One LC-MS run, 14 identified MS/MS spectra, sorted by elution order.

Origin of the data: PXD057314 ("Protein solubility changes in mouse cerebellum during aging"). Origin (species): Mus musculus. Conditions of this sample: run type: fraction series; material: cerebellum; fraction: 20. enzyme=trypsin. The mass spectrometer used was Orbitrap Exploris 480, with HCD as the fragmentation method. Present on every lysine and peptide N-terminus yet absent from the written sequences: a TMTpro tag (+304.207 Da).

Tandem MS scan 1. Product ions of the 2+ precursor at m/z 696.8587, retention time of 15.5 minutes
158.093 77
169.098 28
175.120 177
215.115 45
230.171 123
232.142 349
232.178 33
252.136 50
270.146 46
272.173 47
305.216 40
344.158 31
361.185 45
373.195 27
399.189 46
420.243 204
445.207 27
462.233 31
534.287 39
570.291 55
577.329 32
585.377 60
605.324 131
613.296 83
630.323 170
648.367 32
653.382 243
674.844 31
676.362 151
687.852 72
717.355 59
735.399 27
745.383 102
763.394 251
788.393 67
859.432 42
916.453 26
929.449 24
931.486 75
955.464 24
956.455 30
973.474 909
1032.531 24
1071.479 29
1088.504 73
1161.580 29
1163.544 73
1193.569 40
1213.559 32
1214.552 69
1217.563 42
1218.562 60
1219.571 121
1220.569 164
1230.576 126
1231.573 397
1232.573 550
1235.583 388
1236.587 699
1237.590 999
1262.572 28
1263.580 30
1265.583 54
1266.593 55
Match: DGGAASPATEGR
Chance of being right: 99%
Modified residues: only the fixed ones | Formula: C50[13C]7H94N16[15N]2O22 | Monoisotopic mass: 1391.6966 Da | Mass error: +4.5 ppm | Stretches of unproven order: P7-A8
Annotation: 158.093 (y1-NH3+), 175.120 (y1+), 215.115 (y2-NH3+), 232.142 (y2+), 252.136 (internal-PAT-H2O), 270.146 (internal-PAT), 305.216 (intact tag), 344.158 (y3-NH3+), 361.185 (y3+), 399.189 (internal-PATE), 420.243 (b1+), 445.207 (y4-NH3+), 462.233 (y4+), 534.287 (b3+), 577.329 (a4+), 605.324 (b4+), 613.296 (y6-NH3+), 630.323 (y6+), 648.367 (a5+), 676.362 (b5+), 687.852 (p-H2O++), 717.355 (y7+), 735.399 (a6+), 745.383 (b6-H2O+), 763.394 (b6+), 788.393 (y8+), 859.432 (y9+), 916.453 (y10+), 931.486 (b8+), 955.464 (y11-H2O+), 956.455 (y11-NH3+), 973.474 (y11+), 1032.531 (b9+), 1161.580 (b10+)

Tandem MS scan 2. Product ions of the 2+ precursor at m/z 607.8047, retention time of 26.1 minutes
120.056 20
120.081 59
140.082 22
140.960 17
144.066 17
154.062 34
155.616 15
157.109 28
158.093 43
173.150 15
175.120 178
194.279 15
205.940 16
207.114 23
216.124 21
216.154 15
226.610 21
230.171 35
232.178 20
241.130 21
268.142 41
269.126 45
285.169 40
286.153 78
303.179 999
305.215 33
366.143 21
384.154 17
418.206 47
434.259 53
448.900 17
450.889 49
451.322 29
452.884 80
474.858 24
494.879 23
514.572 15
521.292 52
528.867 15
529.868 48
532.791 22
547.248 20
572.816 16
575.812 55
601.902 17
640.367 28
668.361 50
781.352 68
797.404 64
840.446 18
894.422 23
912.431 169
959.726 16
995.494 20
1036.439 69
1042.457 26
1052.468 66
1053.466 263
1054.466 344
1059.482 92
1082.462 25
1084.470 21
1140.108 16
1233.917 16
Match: ESFEDQR
Chance of being right: 99%
Modified residues: only the fixed ones | Formula: C45[13C]7H80N12[15N]2O19 | Monoisotopic mass: 1213.5900 Da | Mass error: +4.0 ppm | Stretches of unproven order: none
Annotation: 120.081 (immonium F), 157.109 (y1-H2O+), 158.093 (y1-NH3+), 175.120 (y1+), 285.169 (y2-H2O+), 286.153 (y2-NH3+), 303.179 (y2+), 305.215 (intact tag), 418.206 (y3+), 434.259 (b1+), 521.292 (b2+), 547.248 (y4+), 640.367 (a3+), 668.361 (b3+), 781.352 (y6+), 797.404 (b4+), 894.422 (b5-H2O+), 912.431 (b5+)

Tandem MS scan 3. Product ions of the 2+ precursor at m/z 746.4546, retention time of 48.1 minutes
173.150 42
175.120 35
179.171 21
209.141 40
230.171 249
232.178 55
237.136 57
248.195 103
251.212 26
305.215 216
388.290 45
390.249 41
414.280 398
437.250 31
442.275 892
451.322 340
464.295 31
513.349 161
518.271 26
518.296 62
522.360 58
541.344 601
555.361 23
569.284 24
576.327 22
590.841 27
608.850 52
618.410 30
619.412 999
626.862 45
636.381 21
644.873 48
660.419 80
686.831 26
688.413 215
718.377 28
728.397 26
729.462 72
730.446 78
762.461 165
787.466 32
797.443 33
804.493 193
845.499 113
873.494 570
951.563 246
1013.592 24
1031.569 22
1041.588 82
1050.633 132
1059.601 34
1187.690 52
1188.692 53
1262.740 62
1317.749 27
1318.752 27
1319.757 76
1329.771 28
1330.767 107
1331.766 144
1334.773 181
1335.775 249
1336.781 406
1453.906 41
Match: HVFGQPAK
Chance of being right: 99%
Modified residues: only the fixed ones | Formula: C57[13C]14H112N14[15N]4O16 | Monoisotopic mass: 1490.8855 Da | Mass error: +6.1 ppm | Stretches of unproven order: G4-Q5
Annotation: 305.215 (intact tag), 414.280 (a1+), 437.250 (b5++), 442.275 (b1+), 451.322 (y1+), 513.349 (a2+), 522.360 (y2+), 541.344 (b2+), 619.412 (y3+), 660.419 (a3+), 688.413 (b3+), 729.462 (y4-H2O+), 730.446 (y4-NH3+), 787.466 (y5-NH3+), 804.493 (y5+), 845.499 (a5+), 873.494 (b5+), 951.563 (y6+), 1013.592 (a7+), 1041.588 (b7+), 1050.633 (y7+)

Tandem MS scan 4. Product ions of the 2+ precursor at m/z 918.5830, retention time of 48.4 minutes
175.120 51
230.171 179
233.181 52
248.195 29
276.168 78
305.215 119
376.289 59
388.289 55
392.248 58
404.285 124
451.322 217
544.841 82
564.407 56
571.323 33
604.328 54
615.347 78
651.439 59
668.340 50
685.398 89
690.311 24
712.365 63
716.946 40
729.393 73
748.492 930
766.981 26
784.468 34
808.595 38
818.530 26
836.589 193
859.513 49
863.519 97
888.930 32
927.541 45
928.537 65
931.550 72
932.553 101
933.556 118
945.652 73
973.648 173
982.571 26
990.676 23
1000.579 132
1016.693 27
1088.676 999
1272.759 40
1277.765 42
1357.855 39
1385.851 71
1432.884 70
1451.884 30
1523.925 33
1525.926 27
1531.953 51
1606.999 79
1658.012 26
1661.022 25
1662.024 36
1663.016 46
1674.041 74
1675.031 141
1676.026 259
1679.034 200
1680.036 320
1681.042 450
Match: VKHDPSLK
Chance of being right: 99%
Modified residues: only the fixed ones | Formula: C65[13C]21H145N15[15N]6O21 | Monoisotopic mass: 1835.1451 Da | Mass error: +3.5 ppm | Stretches of unproven order: none
Annotation: 305.215 (intact tag), 376.289 (a1+), 404.285 (b1+), 451.322 (y1+), 544.841 (b4++), 564.407 (y2+), 651.439 (y3+), 685.398 (internal-KHD), 716.946 (y7++), 748.492 (y4+), 808.595 (a2+), 836.589 (b2+), 863.519 (y5+), 945.652 (a3+), 973.648 (b3+), 982.571 (y6-H2O+), 1000.579 (y6+), 1088.676 (b4+), 1272.759 (b6+), 1357.855 (a7+), 1385.851 (b7+), 1432.884 (y7+)

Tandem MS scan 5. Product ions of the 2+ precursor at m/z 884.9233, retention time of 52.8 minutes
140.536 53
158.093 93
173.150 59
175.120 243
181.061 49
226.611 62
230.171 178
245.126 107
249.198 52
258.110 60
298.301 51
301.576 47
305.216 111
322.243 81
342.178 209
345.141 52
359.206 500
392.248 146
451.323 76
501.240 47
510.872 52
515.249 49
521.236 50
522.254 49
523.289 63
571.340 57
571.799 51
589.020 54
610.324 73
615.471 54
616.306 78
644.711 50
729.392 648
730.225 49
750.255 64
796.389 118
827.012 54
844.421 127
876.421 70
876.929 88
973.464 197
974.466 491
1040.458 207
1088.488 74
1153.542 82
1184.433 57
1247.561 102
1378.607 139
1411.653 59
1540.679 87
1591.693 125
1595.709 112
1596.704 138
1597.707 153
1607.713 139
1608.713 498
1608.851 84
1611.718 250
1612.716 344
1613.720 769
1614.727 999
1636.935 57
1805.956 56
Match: SMSADEDLQEPSR
Chance of being right: 99%
Modified residues: only the fixed ones | Formula: C65[13C]7H118N18[15N]2O29S | Monoisotopic mass: 1767.8270 Da | Mass error: +2.9 ppm | Stretches of unproven order: Q9-E10, P11-S12
Annotation: 158.093 (y1-NH3+), 175.120 (y1+), 245.126 (y2-NH3+), 305.216 (intact tag), 342.178 (y3-NH3+), 359.206 (y3+), 392.248 (b1+), 523.289 (b2+), 610.324 (b3+), 616.306 (y5+), 729.392 (y6+), 796.389 (b5+), 844.421 (y7+), 973.464 (y8+), 1040.458 (b7+), 1088.488 (y9+), 1153.542 (b8+)

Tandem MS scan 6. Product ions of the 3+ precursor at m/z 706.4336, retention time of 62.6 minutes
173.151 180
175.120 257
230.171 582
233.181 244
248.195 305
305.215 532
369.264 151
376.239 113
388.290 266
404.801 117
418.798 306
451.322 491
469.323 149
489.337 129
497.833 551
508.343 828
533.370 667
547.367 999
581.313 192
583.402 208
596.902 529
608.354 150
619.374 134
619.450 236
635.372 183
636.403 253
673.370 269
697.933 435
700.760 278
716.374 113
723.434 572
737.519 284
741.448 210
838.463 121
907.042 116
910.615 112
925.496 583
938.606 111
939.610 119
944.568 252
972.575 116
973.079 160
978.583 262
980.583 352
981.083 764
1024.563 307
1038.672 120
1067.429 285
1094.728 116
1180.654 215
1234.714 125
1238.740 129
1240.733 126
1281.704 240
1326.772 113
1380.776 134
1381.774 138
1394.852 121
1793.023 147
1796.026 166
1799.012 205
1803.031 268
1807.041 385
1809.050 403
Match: KVTGVVSDSQGK
Chance of being right: 99%
Modified residues: only the fixed ones | Formula: C74[13C]21H164N18[15N]6O28 | Monoisotopic mass: 2116.2674 Da | Mass error: +5.5 ppm | Stretches of unproven order: none
Annotation: 305.215 (intact tag), 369.264 (b1++), 418.798 (b2++), 451.322 (y1+), 469.323 (b3++), 497.833 (b4++), 508.343 (y2+), 547.367 (b5++), 596.902 (b6++), 619.374 (y3-NH3+), 636.403 (y3+), 697.933 (b8++), 700.760 (p-NH3+++), 723.434 (y4+), 737.519 (b1+), 741.448 (b9++), 838.463 (y5+), 925.496 (y6+), 1024.563 (y7+), 1180.654 (y9+), 1281.704 (y10+), 1380.776 (y11+), 1381.774 (y11+ iso1), 1394.852 (b8+)

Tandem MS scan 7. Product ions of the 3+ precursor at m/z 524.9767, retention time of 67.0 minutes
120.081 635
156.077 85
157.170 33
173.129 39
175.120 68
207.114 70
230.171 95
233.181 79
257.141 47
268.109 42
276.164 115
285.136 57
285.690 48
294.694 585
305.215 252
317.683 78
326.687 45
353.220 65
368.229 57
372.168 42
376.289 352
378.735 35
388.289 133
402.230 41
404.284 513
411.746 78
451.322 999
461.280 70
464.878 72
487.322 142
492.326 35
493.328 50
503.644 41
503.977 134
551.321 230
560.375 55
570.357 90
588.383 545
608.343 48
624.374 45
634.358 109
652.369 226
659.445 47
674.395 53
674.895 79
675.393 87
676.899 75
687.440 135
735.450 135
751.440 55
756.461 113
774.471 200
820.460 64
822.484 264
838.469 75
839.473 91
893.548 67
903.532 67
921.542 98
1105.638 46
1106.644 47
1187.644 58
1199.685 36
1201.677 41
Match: VM[Oxidation]TVSFHK
Chance of being right: 99%
Modified residues: oxidation on M2 | Formula: C59[13C]14H119N13[15N]4O18S | Monoisotopic mass: 1571.8991 Da | Mass error: +5.8 ppm | Stretches of unproven order: none
Annotation: 120.081 (immonium F), 257.141 (internal-FH-CO), 285.136 (internal-FH), 294.694 (y2++), 305.215 (intact tag), 368.229 (y3++), 372.168 (internal-SFH), 376.289 (a1+), 404.284 (b1+), 411.746 (y4++), 451.322 (y1+), 461.280 (y5++), 487.322 (b2-CH4SO+), 503.644 (p-CH4SO+++), 551.321 (b2+), 588.383 (y2+), 624.374 (a3+), 634.358 (b3-H2O+), 652.369 (b3+), 687.440 (b4-CH4SO+), 735.450 (y3+), 751.440 (b4+), 774.471 (b5-CH4SO+), 820.460 (b5-H2O+), 822.484 (y4+), 838.469 (b5+), 921.542 (b6-CH4SO+), 1105.638 (y7-CH4SO+), 1106.644 (y7-CH4SO+ iso1)

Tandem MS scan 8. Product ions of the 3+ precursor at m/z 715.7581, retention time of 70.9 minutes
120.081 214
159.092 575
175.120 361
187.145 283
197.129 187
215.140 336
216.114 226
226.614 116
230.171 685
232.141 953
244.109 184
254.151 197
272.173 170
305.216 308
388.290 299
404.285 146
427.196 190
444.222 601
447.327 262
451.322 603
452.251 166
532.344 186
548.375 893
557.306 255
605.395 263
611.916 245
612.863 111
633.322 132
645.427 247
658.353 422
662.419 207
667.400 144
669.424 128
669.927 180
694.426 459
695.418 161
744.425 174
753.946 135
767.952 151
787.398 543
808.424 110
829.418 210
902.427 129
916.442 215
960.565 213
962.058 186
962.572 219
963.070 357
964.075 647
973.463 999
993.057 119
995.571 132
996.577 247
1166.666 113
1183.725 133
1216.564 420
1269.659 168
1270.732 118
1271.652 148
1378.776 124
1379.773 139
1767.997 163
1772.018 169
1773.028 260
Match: M[Oxidation]IQDSGKVNPK
Chance of being right: 90%
Modified residues: oxidation on M1 | Formula: C75[13C]21H164N18[15N]6O27S | Monoisotopic mass: 2144.2445 Da | Mass error: +3.7 ppm | Stretches of unproven order: I2-D4, S5-V8
Annotation: 305.216 (intact tag), 451.322 (y1+), 452.251 (b1+), 548.375 (y2+), 662.419 (y3+), 669.424 (y7++), 669.927 (y7++ iso1), 694.426 (p-CH4SO+++), 744.425 (b4-CH4SO+), 808.424 (b4+)

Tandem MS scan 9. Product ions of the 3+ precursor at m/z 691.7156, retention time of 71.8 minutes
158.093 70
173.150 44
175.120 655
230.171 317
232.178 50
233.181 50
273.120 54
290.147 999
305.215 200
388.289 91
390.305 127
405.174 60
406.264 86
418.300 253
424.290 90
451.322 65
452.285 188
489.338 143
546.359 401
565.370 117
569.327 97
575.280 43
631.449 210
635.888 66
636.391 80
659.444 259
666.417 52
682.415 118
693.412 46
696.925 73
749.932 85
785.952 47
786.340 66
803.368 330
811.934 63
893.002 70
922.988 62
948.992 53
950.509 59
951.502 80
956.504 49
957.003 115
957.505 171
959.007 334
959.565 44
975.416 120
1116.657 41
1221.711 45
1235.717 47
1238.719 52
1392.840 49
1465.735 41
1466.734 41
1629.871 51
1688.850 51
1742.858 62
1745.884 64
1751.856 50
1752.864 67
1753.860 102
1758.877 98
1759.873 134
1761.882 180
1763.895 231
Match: FLTKGDNNAVDDR
Chance of being right: 99%
Modified residues: only the fixed ones | Formula: C77[13C]14H147N21[15N]4O29 | Monoisotopic mass: 2072.1148 Da | Mass error: +4.9 ppm | Stretches of unproven order: G5-D6, A9-V10
Annotation: 158.093 (y1-NH3+), 175.120 (y1+), 273.120 (y2-NH3+), 290.147 (y2+), 305.215 (intact tag), 405.174 (y3+), 424.290 (a1+), 452.285 (b1+), 565.370 (b2+), 575.280 (y5+), 635.888 (b6++), 636.391 (b6++ iso1), 666.417 (b3+), 749.932 (b8++), 786.340 (y7-NH3+), 803.368 (y7+), 975.416 (y9+)

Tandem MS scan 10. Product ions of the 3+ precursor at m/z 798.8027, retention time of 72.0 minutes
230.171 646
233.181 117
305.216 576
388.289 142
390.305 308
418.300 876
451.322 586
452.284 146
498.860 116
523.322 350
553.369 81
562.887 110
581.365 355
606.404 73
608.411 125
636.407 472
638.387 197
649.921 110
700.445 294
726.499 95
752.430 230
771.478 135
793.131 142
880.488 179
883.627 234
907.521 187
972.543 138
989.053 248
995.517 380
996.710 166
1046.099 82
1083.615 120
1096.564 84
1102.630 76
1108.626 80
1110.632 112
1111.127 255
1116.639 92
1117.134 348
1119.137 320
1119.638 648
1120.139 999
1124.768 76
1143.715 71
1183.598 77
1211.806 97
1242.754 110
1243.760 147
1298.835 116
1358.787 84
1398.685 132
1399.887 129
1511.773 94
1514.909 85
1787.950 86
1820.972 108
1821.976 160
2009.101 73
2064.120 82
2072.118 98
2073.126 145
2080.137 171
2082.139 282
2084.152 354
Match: IYGNQDTSSQLKK
Chance of being right: 99%
Modified residues: only the fixed ones | Formula: C87[13C]21H179N21[15N]6O32 | Monoisotopic mass: 2393.3736 Da | Mass error: +5.3 ppm | Stretches of unproven order: none
Annotation: 305.216 (intact tag), 390.305 (a1+), 418.300 (b1+), 451.322 (y1+), 498.860 (y3++), 553.369 (a2+), 562.887 (y4++), 581.365 (b2+), 606.404 (y5++), 638.387 (b3+), 649.921 (y6++), 700.445 (y7++), 752.430 (b4+), 793.131 (p-NH3+++), 880.488 (b5+), 883.627 (y2+), 907.521 (y11++), 972.543 (b12++), 989.053 (y12++), 995.517 (b6+), 996.710 (y3+), 1096.564 (b7+), 1124.768 (y4+), 1183.598 (b8+), 1211.806 (y5+), 1298.835 (y6+), 1398.685 (b10+), 1399.887 (y7+), 1511.773 (b11+), 1514.909 (y8+)

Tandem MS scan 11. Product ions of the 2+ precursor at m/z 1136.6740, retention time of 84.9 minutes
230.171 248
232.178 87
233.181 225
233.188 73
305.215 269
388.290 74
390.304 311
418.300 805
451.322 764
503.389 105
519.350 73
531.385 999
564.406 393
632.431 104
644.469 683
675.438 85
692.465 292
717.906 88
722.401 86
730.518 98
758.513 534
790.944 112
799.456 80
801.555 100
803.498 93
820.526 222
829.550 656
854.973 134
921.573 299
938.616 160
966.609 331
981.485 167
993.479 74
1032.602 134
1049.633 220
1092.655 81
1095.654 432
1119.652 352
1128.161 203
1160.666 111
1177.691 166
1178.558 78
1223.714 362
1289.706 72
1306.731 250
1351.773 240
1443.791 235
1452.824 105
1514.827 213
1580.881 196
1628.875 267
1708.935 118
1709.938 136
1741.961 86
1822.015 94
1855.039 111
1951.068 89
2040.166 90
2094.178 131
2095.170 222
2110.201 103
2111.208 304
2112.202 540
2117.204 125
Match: LLINAHEQQTQQLK
Chance of being right: 99%
Modified residues: only the fixed ones | Formula: C88[13C]14H172N24[15N]4O29 | Monoisotopic mass: 2271.3196 Da | Mass error: +6.1 ppm | Stretches of unproven order: none
Annotation: 305.215 (intact tag), 390.304 (a1+), 418.300 (b1+), 451.322 (y1+), 503.389 (a2+), 531.385 (b2+), 564.406 (y2+), 644.469 (b3+), 675.438 (y3-NH3+), 692.465 (y3+), 717.906 (b10-H2O++), 722.401 (y9++), 730.518 (a4+), 758.513 (b4+), 790.944 (b11++), 801.555 (a5+), 803.498 (y4-NH3+), 820.526 (y4+), 829.550 (b5+), 854.973 (b12++), 921.573 (y5+), 938.616 (a6+), 966.609 (b6+), 1032.602 (y6-NH3+), 1049.633 (y6+), 1095.654 (b7+), 1128.161 (p-NH3++), 1160.666 (y7-NH3+), 1177.691 (y7+), 1223.714 (b8+), 1289.706 (y8-NH3+), 1306.731 (y8+), 1351.773 (b9+), 1443.791 (y9+), 1452.824 (b10+), 1514.827 (y10+), 1580.881 (b11+), 1628.875 (y11+), 1708.935 (b12+), 1709.938 (b12+ iso1), 1741.961 (y12+), 1822.015 (b13+), 1855.039 (y13+)

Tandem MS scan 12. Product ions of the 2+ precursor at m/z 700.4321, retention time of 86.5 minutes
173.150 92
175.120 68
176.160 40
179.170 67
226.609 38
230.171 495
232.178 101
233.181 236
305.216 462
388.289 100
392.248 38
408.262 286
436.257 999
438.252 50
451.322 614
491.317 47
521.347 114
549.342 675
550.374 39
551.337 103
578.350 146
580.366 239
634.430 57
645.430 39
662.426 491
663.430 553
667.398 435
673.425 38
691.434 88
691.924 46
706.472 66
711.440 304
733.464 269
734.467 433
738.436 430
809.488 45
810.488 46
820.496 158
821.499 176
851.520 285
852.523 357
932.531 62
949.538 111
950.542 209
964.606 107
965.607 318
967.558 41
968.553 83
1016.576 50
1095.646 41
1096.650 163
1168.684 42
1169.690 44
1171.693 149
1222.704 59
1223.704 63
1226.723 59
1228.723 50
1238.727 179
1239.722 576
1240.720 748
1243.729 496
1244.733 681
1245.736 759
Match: MILASEK
Chance of being right: 99%
Modified residues: only the fixed ones | Formula: C50[13C]14H112N10[15N]4O17S | Monoisotopic mass: 1398.8402 Da | Mass error: +6.8 ppm | Stretches of unproven order: none
Annotation: 305.216 (intact tag), 408.262 (a1+), 436.257 (b1+), 451.322 (y1+), 521.347 (a2+), 549.342 (b2+), 580.366 (y2+), 634.430 (a3+), 662.426 (b3+), 667.398 (y3+), 691.924 (p-NH3++), 733.464 (b4+), 738.436 (y4+), 820.496 (b5+), 851.520 (y5+), 949.538 (b6+), 964.606 (y6+)

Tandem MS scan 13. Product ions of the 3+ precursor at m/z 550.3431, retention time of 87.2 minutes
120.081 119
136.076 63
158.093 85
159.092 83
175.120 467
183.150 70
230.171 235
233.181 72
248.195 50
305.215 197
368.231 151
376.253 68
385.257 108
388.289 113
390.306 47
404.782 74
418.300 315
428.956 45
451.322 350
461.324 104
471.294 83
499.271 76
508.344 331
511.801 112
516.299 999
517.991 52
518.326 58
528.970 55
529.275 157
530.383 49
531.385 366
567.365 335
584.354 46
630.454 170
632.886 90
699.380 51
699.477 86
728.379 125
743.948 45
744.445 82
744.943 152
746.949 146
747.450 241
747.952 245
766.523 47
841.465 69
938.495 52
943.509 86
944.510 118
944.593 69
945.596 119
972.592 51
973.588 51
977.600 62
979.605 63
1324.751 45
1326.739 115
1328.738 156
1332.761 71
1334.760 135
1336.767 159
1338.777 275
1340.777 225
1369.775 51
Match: AKLPDMPLR
Chance of being right: 99%
Modified residues: only the fixed ones | Formula: C62[13C]14H131N15[15N]4O18S | Monoisotopic mass: 1647.9991 Da | Mass error: +5.1 ppm | Stretches of unproven order: P4-D5, P7-L8
Annotation: 158.093 (y1-NH3+), 175.120 (y1+), 305.215 (intact tag), 368.231 (y3-NH3+), 376.253 (b1+), 385.257 (y3+), 404.782 (b2++), 461.324 (b3++), 499.271 (y4-NH3+), 516.299 (y4+), 567.365 (b5++), 632.886 (b6++), 728.379 (y6+), 841.465 (y7+)

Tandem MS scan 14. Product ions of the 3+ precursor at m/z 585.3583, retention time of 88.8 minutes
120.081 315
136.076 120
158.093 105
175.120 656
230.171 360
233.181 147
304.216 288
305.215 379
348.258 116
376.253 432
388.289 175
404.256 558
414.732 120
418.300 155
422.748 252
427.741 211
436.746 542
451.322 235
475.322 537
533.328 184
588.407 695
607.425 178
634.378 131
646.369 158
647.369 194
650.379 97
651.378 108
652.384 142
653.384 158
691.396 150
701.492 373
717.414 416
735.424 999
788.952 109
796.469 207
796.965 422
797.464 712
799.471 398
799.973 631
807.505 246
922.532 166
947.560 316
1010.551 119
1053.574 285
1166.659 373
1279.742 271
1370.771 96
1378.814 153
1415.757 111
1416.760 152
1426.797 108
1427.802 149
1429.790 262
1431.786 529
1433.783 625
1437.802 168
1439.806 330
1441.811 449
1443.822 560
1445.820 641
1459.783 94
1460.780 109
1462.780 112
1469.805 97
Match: AVLLMDAEKR
Chance of being right: 99%
Modified residues: only the fixed ones | Formula: C65[13C]14H138N16[15N]4O21S | Monoisotopic mass: 1753.0417 Da | Mass error: +6.5 ppm | Stretches of unproven order: A7-E8
Annotation: 158.093 (y1-NH3+), 175.120 (y1+), 304.216 (y2++), 305.215 (intact tag), 348.258 (a1+), 376.253 (b1+), 404.256 (y4++), 475.322 (b2+), 588.407 (b3+), 607.425 (y2+), 701.492 (b4+), 807.505 (y4+), 922.532 (y5+), 947.560 (b6+), 1053.574 (y6+), 1166.659 (y7+), 1279.742 (y8+), 1378.814 (y9+)